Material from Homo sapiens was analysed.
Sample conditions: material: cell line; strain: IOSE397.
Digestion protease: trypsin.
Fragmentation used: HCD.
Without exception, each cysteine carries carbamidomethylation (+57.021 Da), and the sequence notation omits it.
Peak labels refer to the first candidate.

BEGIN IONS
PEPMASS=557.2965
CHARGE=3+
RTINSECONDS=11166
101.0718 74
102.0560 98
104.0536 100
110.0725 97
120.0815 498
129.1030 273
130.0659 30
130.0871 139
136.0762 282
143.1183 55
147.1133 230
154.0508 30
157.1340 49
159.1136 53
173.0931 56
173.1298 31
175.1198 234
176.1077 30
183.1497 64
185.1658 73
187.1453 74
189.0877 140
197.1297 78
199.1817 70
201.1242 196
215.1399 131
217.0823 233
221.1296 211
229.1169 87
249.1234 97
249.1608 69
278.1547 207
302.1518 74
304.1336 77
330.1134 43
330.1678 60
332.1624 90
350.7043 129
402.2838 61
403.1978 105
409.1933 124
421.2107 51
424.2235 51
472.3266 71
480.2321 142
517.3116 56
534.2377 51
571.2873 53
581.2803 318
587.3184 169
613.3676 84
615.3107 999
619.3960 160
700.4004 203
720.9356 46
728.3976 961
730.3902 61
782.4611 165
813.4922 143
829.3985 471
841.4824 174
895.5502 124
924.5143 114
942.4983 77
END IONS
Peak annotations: 147.1133 (y1 +K); 278.1547 (y2 +M); 409.1933 (y3 +M); 480.2321 (y4 +A); 581.2803 (y5 +T); 829.3985 (y7 +TF); 229.1169 (b2 +LD); 615.3107 (b5 +RTE); 728.3976 (b6 +I); 841.4824 (b7 +I); 129.1030 (y1-H2O); 130.0871 (y1-NH3); 924.5143 (b8-H2O); 587.3184 (b10-NH3++); 201.1242 (a2); 700.4004 (a6); 173.0931 (int TA); 187.1453 (int IT-CO); 197.1297 (int IT-H2O); 215.1399 (int IT); 221.1296 (int TF-CO); 249.1234 (int TF); 304.1336 (int TAM); 421.2107 (int TFTA); 102.0560 (immonium E); 104.0536 (immonium M); 120.0815 (immonium F)
First choice: LDRTEIITFTAMMK
Match confidence: 99%
Other candidates: n/a
Formula: C73H124N18O22S2
Monoisotopic mass: 1668.8579 Da
Error: +5.8 ppm
Intensity explained: 65%
Cleavages seen: 9 of 13
Species: Homo sapiens
Measured neutral mass: 1668.868 Da